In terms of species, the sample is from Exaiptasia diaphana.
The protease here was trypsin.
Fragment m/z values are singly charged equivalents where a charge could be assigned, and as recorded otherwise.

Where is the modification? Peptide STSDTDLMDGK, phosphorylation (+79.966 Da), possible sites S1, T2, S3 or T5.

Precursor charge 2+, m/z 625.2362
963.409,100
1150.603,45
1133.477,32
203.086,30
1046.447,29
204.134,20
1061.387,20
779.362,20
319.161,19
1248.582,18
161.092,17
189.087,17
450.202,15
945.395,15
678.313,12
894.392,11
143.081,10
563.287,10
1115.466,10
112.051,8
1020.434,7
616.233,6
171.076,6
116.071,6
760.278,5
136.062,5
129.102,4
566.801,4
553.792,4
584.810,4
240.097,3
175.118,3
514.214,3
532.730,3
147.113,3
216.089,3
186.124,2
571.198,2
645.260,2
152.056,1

Checked against b2 at 189.087 and y9 at 1061.387: S3 fits, no fit for T2. The evidence from b2 at 189.087 and y9 at 1061.387 fits S3 and not S1. On the basis of y7 at 779.362 and y8 at 894.392, the site that fits is S3, not T5. The site is S3, that is, STS[+79.9663]DTDLMDGK.

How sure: 0.99
Labelled peaks:
* 129.102 = y1-H2O
* 147.113 = y1
* 161.092 = a2
* 171.076 = b2-H2O
* 186.124 = y2-H2O
* 189.087 = b2
* 204.134 = y2
* 319.161 = y3
* 450.202 = y4
* 532.730 = y10-H3PO4²⁺
* 563.287 = y5
* 616.233 = prec-H2O²⁺
* 678.313 = y6
* 779.362 = y7
* 894.392 = y8
* 963.409 = y9-H3PO4
* 1061.387 = y9